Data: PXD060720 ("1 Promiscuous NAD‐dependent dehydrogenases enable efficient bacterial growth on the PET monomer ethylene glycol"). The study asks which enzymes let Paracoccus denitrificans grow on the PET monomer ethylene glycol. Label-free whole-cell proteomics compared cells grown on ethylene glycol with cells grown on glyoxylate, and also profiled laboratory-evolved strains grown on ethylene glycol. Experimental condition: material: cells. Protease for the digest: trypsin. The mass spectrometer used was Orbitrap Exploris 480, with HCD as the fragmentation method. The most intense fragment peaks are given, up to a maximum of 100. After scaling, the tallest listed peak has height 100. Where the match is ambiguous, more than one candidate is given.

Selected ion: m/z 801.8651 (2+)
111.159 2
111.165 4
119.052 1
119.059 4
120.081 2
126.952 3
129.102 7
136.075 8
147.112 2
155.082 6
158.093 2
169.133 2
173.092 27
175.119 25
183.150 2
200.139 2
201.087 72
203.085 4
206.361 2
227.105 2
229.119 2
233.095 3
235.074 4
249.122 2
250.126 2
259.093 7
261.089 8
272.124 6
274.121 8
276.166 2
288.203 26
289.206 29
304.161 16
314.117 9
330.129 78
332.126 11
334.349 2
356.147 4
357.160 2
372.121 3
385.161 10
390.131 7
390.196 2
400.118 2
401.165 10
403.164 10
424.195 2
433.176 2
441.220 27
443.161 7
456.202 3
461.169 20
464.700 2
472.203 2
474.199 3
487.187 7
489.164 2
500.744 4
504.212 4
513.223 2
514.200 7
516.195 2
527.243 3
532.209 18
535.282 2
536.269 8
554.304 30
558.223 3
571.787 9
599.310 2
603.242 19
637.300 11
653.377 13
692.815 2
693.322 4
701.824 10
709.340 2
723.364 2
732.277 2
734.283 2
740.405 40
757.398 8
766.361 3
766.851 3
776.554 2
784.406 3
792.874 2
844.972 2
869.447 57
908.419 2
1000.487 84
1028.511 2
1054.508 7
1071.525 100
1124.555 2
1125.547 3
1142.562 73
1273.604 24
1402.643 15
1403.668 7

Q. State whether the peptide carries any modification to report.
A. No modifications to list.

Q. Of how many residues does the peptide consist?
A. Peptide length = 14 residues.

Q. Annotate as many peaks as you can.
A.
175.119: y1 +R
304.161: y2 +E
441.220: y3 +H
554.304: y4 +L
653.377: y5 +V
740.405: y6 +S
869.447: y7 +E
1000.487: y8 +M
500.744: y8^2+
1071.525: y9 +A
536.269: y9^2+
1142.562: y10 +A
571.787: y10^2+
1273.604: y11 +M
637.300: y11^2+
1402.643: y12 +E
701.824: y12^2+
201.087: b2 +AE
330.129: b3 +E
461.169: b4 +M
532.209: b5 +A
603.242: b6 +A
734.283: b7 +M
158.093: y1-NH3
424.195: y3-NH3
1054.508: y9-NH3
1124.555: y10-H2O
692.815: y12-H2O^2+
443.161: b4-H2O
514.200: b5-H2O
173.092: a2
433.176: a4
504.212: a5
203.085: int MA
233.095: int EM-CO
259.093: int EE
261.089: int EM
274.121: int MAA
314.117: int EMA-H2O
332.126: int EMA
372.121: int EEM-H2O
390.131: int EEM
403.164: int EMAA

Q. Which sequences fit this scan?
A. AEEMAAMESVLHER
Confidence in the match: very strong, 99%
Other candidates: n/a

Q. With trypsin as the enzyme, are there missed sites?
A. No.